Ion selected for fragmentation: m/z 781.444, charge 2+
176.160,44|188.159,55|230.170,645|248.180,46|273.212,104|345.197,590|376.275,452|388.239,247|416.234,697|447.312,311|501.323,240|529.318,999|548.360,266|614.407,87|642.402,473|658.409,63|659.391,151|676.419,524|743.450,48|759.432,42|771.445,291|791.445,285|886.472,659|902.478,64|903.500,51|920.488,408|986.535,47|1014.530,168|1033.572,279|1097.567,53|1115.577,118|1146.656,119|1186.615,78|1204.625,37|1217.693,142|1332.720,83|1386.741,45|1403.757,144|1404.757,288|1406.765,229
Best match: [TMT6plex]-DALIEDQTAK[TMT6plex] [99%]
Modifications: a TMT 6/10/11-plex tag on the N-terminus and a TMT 6/10/11-plex tag on K10 | Chemical formula: C62[13C]8H118N14[15N]2O23 | Calculated monoisotopic mass: 1560.8765 Da | Explained intensity: 88% | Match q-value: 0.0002 | Organism: Drosophila melanogaster | Neutral mass: 1560.873 Da
Fragment annotation: 376.275 y1, 447.312 y2, 548.360 y3, 676.419 y4, 791.445 y5, 920.488 y6, 1033.572 y7, 1146.656 y8, 1217.693 y9, 345.197 b1, 416.234 b2, 529.318 b3, 642.402 b4, 771.445 b5, 886.472 b6, 1014.530 b7, 1115.577 b8, 1186.615 b9, 658.409 y4-H2O, 659.391 y4-NH3, 902.478 y6-H2O, 1097.567 b8-H2O, 388.239 a2, 501.323 a3, 614.407 a4, 743.450 a5, 986.535 a7, 230.170 intact tag

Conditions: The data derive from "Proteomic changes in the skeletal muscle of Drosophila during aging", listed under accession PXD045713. The sample comes from Drosophila melanogaster. Sample details: run type: fraction series; strain: w1118; material: thorax (skeletal muscle), male; mixed conditions: age 1 week and 8 weeks; fraction: 2. The protein sample was treated with trypsin for digestion. Which instrument and fragmentation? Orbitrap Fusion and HCD.